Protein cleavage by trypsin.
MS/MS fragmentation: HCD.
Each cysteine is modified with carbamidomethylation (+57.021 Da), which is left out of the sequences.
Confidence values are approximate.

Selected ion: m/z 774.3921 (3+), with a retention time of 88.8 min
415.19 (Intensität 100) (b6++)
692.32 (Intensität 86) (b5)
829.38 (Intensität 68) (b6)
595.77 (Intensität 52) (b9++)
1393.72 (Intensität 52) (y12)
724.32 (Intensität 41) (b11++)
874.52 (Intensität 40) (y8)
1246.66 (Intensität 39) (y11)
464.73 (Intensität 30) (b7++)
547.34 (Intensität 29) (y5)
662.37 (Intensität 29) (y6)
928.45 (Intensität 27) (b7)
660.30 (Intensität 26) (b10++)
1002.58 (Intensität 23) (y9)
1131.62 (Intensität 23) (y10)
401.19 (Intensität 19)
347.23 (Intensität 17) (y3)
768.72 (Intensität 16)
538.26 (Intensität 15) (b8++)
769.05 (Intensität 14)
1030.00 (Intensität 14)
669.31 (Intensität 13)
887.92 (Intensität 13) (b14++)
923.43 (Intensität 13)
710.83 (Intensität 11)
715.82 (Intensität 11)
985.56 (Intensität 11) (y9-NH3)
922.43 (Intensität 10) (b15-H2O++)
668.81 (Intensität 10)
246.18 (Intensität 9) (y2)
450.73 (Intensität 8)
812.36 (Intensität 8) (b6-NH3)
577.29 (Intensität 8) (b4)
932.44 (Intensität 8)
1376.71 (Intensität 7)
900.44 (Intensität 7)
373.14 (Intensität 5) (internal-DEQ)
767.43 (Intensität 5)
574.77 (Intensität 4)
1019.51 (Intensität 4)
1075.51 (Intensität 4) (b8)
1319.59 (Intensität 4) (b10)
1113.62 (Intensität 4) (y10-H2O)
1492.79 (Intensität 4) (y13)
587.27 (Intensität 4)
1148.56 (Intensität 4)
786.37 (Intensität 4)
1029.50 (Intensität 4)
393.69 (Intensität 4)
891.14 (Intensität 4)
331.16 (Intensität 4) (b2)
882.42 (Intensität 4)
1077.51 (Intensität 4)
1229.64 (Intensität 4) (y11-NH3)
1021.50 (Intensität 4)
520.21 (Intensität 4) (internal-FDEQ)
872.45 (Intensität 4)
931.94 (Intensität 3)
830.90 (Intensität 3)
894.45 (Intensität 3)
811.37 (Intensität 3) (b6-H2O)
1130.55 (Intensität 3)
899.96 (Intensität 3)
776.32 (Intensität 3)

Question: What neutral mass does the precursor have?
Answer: Neutral mass = 3 × (m/z − 1.00728) = 2320.154 Da.

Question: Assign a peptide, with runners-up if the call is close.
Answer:
1) (+43.01)-MRFVDHVFDEQVIDSLTVK 99%

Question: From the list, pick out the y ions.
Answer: y2, y3, y5, y6, y8, y9, y10, y11, y12 and y13.

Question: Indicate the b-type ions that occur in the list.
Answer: b2, b4, b5, b6, b7, b8, b9, b10, b11 and b14.

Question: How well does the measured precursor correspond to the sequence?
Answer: The calculated m/z equals 774.3913; accordingly, the error equals +1.0 ppm.